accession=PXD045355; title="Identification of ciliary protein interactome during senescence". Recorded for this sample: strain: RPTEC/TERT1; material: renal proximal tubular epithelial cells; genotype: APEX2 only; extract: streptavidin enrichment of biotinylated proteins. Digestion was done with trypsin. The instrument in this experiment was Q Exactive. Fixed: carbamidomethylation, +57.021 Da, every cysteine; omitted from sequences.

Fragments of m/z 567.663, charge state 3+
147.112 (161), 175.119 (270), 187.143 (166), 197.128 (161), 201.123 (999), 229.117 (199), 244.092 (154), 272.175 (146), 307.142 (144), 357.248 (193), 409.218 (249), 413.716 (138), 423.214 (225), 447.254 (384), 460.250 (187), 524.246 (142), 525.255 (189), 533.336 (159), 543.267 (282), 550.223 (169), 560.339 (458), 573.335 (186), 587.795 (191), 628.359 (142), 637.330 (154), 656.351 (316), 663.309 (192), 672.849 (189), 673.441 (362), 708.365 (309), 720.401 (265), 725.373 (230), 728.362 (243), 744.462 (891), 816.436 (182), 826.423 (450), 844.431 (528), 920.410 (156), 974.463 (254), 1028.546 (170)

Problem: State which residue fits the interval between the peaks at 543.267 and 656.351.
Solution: A gap of 113.084 fits leucine or isoleucine (L/I), residue mass 113.084.

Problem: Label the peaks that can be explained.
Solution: 147.112 [y1], 447.254 [y4], 560.339 [y5], 744.462 [y7], 543.267 [b5], 656.351 [b6], 844.431 [b8], 1028.546 [b10], 525.255 [b5-H2O], 725.373 [b7-H2O], 826.423 [b8-H2O], 413.716 [b8-H2O++], 628.359 [a6], 816.436 [a8]

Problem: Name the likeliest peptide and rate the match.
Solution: ARPMSLSTIAILNSVK
Reliability: very strong
Lower-ranked matches: none found

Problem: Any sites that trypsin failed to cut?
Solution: No site was missed.